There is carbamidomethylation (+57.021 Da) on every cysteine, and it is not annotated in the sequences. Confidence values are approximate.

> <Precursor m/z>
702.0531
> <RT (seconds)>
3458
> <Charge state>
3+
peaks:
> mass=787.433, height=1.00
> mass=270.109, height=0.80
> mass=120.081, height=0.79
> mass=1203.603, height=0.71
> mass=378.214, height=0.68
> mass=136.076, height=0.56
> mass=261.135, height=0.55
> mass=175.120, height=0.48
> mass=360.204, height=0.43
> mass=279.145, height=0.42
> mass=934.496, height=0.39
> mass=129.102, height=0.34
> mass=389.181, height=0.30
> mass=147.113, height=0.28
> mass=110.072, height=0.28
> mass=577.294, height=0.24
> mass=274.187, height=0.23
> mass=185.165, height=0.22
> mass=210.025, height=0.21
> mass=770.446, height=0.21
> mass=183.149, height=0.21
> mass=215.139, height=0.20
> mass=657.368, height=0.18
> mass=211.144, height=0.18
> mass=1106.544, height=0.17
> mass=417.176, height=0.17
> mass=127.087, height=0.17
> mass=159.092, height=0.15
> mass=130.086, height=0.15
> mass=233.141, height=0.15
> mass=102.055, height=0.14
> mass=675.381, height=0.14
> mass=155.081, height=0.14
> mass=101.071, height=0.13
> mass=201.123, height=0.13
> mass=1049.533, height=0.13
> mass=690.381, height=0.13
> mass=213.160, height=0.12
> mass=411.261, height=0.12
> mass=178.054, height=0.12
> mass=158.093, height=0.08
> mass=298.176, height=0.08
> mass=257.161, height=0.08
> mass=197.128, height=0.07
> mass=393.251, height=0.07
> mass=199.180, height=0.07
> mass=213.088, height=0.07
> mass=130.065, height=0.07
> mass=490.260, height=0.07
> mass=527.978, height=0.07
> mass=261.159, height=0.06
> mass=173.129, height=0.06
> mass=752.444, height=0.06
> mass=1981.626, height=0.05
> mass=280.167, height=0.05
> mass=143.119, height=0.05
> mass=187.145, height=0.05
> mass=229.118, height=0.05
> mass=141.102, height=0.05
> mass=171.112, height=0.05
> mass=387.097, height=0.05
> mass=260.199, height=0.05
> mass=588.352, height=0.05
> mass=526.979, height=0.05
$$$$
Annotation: y1 +R (175.120), y2 +V (274.187), y4 +SE (490.260), y5 +S (577.294), y6 +L (690.381), y7 +P (787.433), y8 +F (934.496), y9 +D (1049.533), y10 +G (1106.544), y11 +P (1203.603), b2 +[+42.0106]-VH (279.145), b3 +V (378.214), b5 +PI (588.352), b6 +S (675.381), y1-NH3 (158.093), y2-NH3 (257.161), b2-H2O (261.135), b3-H2O (360.204), b6-H2O (657.368), int. PG-CO (127.087), int. PG (155.081), int. IS-CO (173.129), int. PI-CO (183.149), int. VP (197.128), int. IS (201.123), int. PI (211.144), int. EV (229.118), int. PGD (270.109), int. PIS-H2O (280.167), int. PIS (298.176), int. PISI (411.261), int. PGDF (417.176), immonium E (102.055), immonium H (110.072), immonium F (120.081)
Likeliest peptide: [+42.0106]-VHVPISIIPGDFPLSSEVR (0.99)
Formula: C97H154N24O28 | Theoretical neutral mass: 2103.1364 Da | Precursor error: +0.5 ppm | Neutral mass: 2103.137 Da | Order not fixed by the main ion series: V1-H2, P4-I5, S16-E17

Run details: The sample derives from Homo sapiens. Conditions of this sample: material: ejaculated spermatozoa. Digestion of the proteins employed trypsin. Which fragmentation method? HCD.